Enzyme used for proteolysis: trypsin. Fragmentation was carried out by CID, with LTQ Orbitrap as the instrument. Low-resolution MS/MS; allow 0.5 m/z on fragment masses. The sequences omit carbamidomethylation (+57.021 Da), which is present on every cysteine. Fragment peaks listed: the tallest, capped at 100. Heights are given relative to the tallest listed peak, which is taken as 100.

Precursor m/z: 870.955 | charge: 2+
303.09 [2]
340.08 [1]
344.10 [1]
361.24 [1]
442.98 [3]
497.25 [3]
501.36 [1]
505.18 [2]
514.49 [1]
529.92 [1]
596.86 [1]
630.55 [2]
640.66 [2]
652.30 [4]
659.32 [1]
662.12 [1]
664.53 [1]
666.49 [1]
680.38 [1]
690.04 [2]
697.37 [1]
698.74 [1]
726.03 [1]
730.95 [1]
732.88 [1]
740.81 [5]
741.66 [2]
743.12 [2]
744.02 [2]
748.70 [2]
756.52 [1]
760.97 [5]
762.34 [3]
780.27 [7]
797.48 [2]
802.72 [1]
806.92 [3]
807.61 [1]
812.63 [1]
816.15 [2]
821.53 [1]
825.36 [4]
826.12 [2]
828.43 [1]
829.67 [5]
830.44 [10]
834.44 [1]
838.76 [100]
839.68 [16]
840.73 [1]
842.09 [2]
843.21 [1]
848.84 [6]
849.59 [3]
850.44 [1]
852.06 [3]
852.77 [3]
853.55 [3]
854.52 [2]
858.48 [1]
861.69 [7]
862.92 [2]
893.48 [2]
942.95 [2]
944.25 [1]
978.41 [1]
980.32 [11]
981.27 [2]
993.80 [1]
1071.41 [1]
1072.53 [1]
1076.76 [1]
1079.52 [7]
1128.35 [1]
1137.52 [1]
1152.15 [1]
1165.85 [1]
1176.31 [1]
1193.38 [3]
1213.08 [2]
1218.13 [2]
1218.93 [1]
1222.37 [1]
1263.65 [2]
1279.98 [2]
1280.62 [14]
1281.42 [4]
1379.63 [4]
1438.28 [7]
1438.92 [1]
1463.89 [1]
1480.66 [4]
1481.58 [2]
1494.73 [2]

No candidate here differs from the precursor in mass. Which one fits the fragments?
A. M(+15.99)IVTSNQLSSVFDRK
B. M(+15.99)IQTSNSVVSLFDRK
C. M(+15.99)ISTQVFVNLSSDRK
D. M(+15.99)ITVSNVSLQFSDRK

Answer: D (M(+15.99)ITVSNVSLQFSDRK). b and y ions matched: 14 for A, 6 for B, 7 for C and 20 for D.

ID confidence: 0.99
Ions assigned: 303.09 is y2; 652.30 is y5; 780.27 is y6; 893.48 is y7; 980.32 is y8; 1079.52 is y9; 1193.38 is y10; 1280.62 is y11; 1379.63 is y12; 1480.66 is y13; 740.81 is y13^2+; 762.34 is y6-18; 442.98 is b4-18; 743.12 is b7-18; 830.44 is b8-18; 981.27 is y8 13C; 1481.58 is y13 13C